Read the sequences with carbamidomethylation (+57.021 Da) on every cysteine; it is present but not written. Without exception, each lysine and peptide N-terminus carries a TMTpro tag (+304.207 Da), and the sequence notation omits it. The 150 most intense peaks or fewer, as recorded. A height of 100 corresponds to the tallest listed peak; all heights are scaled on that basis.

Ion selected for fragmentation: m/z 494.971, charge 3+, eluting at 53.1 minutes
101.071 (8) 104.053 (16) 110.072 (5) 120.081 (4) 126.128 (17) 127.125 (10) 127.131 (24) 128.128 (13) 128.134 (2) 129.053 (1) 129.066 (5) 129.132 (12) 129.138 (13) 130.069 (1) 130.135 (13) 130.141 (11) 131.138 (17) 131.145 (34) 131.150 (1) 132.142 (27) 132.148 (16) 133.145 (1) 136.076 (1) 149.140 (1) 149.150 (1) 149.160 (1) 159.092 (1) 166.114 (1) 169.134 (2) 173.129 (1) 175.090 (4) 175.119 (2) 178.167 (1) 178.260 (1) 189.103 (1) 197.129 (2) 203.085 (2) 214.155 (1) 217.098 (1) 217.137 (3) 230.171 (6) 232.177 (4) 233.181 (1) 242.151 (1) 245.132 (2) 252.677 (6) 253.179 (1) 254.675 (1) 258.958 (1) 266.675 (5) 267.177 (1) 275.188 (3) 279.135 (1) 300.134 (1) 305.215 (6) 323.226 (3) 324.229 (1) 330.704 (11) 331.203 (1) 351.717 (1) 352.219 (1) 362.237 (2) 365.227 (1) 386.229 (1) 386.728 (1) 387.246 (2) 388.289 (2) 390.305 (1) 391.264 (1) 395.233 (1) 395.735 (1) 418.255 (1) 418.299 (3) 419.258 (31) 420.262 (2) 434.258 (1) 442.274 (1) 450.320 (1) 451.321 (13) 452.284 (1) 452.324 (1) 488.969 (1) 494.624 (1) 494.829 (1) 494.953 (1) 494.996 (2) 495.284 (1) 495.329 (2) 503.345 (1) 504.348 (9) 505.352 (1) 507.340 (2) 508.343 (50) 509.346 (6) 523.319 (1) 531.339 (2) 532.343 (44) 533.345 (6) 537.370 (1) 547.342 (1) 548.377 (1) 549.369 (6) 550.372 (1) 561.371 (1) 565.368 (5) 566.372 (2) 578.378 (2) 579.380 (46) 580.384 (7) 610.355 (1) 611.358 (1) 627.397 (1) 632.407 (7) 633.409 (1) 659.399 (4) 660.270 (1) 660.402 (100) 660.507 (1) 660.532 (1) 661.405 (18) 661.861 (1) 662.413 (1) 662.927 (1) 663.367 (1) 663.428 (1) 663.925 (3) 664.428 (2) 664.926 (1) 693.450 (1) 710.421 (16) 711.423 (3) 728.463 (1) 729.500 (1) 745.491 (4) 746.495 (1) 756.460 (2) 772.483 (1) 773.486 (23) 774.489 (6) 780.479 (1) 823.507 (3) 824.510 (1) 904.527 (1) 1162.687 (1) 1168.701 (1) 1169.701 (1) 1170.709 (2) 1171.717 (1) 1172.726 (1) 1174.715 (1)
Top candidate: GGIQIMAGK, probability 99%
Calculated mass: 1481.8885 Da; Backbone bonds with an ion: 8 of 8; Protein's organism: Mus musculus; Observed mass: 1481.891 Da; Residues whose order the peaks leave open: none
Assigned peaks: 101.07 -> Q immonium, 104.05 -> M immonium, 126.13 -> tag reporter, 127.13 -> tag reporter, 127.13 -> tag reporter, 128.13 -> tag reporter, 128.13 -> tag reporter, 129.07 -> AG internal, 129.13 -> tag reporter, 129.14 -> tag reporter, 130.07 -> AG internal iso1, 130.14 -> tag reporter, 130.14 -> tag reporter, 131.14 -> tag reporter, 131.15 -> tag reporter, 131.15 -> tag reporter, 132.14 -> tag reporter, 132.15 -> tag reporter, 133.15 -> tag reporter, 175.09 -> MA-CO internal, 203.09 -> MA internal, 214.16 -> IQ-CO internal, 217.14 -> IM-CO internal, 242.15 -> IQ internal, 245.13 -> IM internal, 254.68 -> y2++, 305.22 -> whole tag, 362.24 -> b1+, 391.26 -> a2+, 419.26 -> b2+, 420.26 -> b2+ iso1, 451.32 -> y1+, 452.32 -> y1+ iso1, 488.97 -> prec-H2O+++, 504.35 -> a3+, 505.35 -> a3+ iso1, 508.34 -> y2+, 509.35 -> y2+ iso1, 532.34 -> b3+, 533.35 -> b3+ iso1, 561.37 -> y3-H2O+, 579.38 -> y3+, 580.38 -> y3+ iso1, 632.41 -> a4+, 633.41 -> a4+ iso1, 660.40 -> b4+, 661.41 -> b4+ iso1, 662.41 -> b4+ iso2, 710.42 -> y4+, 711.42 -> y4+ iso1, 745.49 -> a5+, 746.50 -> a5+ iso1, 756.46 -> b5-NH3+, 773.49 -> b5+, 774.49 -> b5+ iso1, 823.51 -> y5+, 824.51 -> y5+ iso1, 904.53 -> b6+

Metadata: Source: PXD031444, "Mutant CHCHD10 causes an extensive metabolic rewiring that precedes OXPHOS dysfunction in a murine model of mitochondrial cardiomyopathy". The biological source of the sample is Mus musculus. Experimental condition: material: heart. The enzyme used for digestion was trypsin. Recorded with HCD fragmentation (instrument: Orbitrap Fusion Lumos).